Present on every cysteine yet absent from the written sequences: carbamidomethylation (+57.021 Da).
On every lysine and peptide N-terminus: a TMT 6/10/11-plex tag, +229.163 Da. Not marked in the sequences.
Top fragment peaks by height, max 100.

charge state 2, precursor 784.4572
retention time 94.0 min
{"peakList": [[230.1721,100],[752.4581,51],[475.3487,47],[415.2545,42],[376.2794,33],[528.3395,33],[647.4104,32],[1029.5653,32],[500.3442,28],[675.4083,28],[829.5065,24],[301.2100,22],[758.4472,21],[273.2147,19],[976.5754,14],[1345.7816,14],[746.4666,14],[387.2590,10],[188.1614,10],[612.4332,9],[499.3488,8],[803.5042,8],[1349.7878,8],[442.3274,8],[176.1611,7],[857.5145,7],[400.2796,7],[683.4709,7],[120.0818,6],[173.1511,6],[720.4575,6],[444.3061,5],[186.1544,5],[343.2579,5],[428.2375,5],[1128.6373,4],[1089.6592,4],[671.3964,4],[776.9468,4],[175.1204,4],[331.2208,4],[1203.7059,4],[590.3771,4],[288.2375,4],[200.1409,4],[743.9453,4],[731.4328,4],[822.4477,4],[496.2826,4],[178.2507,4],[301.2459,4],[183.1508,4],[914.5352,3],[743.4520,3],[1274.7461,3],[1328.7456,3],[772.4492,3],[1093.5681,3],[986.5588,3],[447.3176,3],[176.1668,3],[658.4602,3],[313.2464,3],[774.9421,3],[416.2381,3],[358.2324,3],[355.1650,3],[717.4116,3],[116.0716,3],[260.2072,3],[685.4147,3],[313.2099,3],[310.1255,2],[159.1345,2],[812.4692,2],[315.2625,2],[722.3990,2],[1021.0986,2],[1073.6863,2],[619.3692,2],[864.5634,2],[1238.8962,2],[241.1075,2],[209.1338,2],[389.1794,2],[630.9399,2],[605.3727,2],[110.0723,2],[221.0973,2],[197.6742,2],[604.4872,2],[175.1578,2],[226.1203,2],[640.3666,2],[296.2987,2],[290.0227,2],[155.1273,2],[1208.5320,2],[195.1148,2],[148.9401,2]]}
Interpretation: ANLFM[Oxidation]VGDVK
Probability: 99%
PTMs: oxidation on M5; Chemical formula: C65[13C]8H120N14[15N]2O19S; Precursor mass error: +9.8 ppm; Matched intensity: 68%; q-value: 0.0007; Taxon: Desulfitobacterium hafniense
Ion assignments:
120.0818 → imm. F
230.1721 → cleaved tag
273.2147 → a1
301.2100 → b1
376.2794 → y1
387.2590 → a2
415.2545 → b2
475.3487 → y2
500.3442 → a3
528.3395 → b3
590.3771 → y3
647.4104 → a4
675.4083 → b4
746.4666 → y5
752.4581 → parent-CH4SO(2+)
758.4472 → b5-CH4SO
822.4477 → b5
829.5065 → y6-CH4SO
857.5145 → b6-CH4SO
914.5352 → b7-CH4SO
976.5754 → y7-CH4SO
1029.5653 → b8-CH4SO
1089.6592 → y8-CH4SO
1093.5681 → b8
1128.6373 → b9-CH4SO
1203.7059 → y9-CH4SO

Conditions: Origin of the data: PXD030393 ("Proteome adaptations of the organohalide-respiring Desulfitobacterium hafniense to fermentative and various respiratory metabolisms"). The sample derives from Desulfitobacterium hafniense DCB-2. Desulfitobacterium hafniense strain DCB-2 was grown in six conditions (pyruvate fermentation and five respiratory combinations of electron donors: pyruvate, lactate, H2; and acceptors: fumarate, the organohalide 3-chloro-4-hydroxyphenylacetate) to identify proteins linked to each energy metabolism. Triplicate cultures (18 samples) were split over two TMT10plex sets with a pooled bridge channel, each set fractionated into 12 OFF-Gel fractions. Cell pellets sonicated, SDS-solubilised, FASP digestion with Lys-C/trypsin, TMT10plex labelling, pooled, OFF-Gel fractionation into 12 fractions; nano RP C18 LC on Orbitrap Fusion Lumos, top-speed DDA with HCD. Sample conditions: strain: DCB-2; material: cells; extract: OFF-Gel peptide fraction; fraction: 07. Digested with trypsin. Instrument = Orbitrap Fusion Lumos; fragmentation = HCD.